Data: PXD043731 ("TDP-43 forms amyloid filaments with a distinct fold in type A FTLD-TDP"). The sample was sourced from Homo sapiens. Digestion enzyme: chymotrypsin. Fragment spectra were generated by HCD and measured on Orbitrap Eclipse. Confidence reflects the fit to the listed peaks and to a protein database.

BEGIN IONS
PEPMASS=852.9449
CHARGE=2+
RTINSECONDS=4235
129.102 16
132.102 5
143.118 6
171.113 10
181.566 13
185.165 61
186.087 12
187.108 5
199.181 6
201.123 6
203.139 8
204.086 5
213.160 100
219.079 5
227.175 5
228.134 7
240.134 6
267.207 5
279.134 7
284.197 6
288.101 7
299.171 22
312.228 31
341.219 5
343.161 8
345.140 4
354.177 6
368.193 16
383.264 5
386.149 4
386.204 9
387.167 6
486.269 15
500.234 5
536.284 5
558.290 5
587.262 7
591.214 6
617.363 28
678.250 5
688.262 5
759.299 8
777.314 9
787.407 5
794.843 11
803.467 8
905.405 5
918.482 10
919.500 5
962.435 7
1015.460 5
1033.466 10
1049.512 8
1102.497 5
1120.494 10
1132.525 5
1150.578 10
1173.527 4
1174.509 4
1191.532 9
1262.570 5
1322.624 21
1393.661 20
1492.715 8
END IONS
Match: VLVAGDTMDSVKQSAAL
Probability correct: 0.99
Molecular formula: C72H125N19O26S
Calculated mass: 1703.8764 Da
Bonds covered: 9 of 16
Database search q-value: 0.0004
Observed mass: 1703.875 Da
Specificity: one end was not made by the enzyme
Peak labels:
132.102 y1
143.118 internal VA-28
171.113 internal VA
185.165 a2
187.108 internal SV
203.139 y2
213.160 b2
228.134 internal VAG
284.197 internal LVA
312.228 b3
341.219 internal LVAG
343.161 internal VAGD
345.140 internal AGDT
383.264 b4
617.363 y6
787.407 b8
803.467 y8
918.482 y9
1150.578 y11
1322.624 y13
1393.661 y14
1492.715 y15